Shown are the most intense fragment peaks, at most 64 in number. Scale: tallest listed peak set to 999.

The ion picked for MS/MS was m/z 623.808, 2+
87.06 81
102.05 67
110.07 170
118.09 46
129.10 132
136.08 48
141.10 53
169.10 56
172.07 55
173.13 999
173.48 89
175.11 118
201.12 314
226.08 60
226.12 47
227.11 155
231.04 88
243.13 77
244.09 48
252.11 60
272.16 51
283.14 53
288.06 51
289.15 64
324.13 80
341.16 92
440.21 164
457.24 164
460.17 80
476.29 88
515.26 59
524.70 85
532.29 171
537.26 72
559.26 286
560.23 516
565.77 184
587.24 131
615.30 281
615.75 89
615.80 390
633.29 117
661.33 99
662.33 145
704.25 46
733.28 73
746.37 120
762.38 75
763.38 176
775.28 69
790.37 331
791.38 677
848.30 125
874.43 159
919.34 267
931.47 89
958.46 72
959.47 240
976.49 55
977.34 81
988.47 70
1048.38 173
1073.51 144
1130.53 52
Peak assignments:
ion	m/z
y1 +V	118.09
y2 +G	175.11
y3 +N	289.15
y5 +PA	457.24
b4	532.29
b5 +E	661.33
b6 +E	790.37
b8 +PA	958.46
y5-NH3	440.21
b4-NH3	515.26
a6	762.38
Imm-N	87.06
Imm-E	102.05
Rank 1: RIFDEEPANGV
Reliability: 0.99
PTMs: none | Calculated monoisotopic mass: 1245.5990 Da | Matched intensity: 16% | Bond coverage: 6 of 10 | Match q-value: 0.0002 | Protein match: Zinc finger protein 180 (ZNF180, Q9UJW8) | Precursor neutral mass: 1245.601 Da | Residues whose order the peaks leave open: R1-D4, P7-A8

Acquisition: Sample: Homo sapiens. Sample details: run type: fraction series; strain: SK-N-MC expressing HLA-A*02:01; material: cells; health: Ewing sarcoma; treatment: interferon gamma; dose: 100 IU/mL; time: 24 h; extract: HLA class I peptides (bb7.2 immunoprecipitation); fraction: 6. No enzymatic digestion preceded the measurement of these peptides. Spectra from Orbitrap Fusion, fragmentation method HCD.